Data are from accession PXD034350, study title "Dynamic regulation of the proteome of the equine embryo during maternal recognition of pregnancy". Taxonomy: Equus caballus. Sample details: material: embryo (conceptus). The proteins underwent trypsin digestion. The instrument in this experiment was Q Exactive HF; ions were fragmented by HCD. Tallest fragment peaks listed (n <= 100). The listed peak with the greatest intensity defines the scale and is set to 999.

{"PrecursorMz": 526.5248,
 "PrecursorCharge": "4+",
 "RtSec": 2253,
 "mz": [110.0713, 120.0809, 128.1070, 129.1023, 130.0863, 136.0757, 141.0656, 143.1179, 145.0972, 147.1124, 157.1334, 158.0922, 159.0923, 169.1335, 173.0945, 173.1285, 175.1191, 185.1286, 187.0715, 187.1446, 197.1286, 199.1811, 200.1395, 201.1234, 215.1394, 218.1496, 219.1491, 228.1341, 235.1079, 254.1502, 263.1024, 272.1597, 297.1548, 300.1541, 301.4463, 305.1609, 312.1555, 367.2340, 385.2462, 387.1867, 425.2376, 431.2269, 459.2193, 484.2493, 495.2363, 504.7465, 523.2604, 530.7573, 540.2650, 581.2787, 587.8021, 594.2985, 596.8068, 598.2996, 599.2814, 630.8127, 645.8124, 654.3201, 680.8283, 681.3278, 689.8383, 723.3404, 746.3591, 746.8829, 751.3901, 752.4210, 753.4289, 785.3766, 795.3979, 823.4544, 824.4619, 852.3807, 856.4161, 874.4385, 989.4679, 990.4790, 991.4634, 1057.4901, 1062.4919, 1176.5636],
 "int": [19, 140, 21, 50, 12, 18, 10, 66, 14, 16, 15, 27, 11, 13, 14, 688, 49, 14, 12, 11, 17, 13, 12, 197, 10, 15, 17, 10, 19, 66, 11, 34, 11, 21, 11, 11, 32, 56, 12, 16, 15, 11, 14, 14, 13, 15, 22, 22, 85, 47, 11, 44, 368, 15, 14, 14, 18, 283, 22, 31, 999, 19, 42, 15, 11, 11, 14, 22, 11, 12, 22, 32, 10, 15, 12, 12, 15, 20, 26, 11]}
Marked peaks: {"y1": 147.1124, "y2": 218.1496, "y4": 484.2493, "y5": 599.2814, "y7": 874.4385, "y8": 989.4679, "y8(2+)": 495.2363, "y9(2+)": 530.7573, "y10(2+)": 581.2787, "y11(2+)": 630.8127, "b2": 272.1597, "b3": 385.2462, "y1-H2O": 129.1023, "y1-NH3": 130.0863, "y2-H2O": 200.1395, "y2-NH3": 201.1234, "b2-H2O": 254.1502, "b3-H2O": 367.2340, "a1": 143.1179, "imm. H": 110.0713, "imm. F": 120.0809, "y8 13C": 990.4790}
Rank 1: [Carbamidomethyl]-ITLPVDFVTADKFDEHAK - moderate, 70%
Observed mass: 2102.070 Da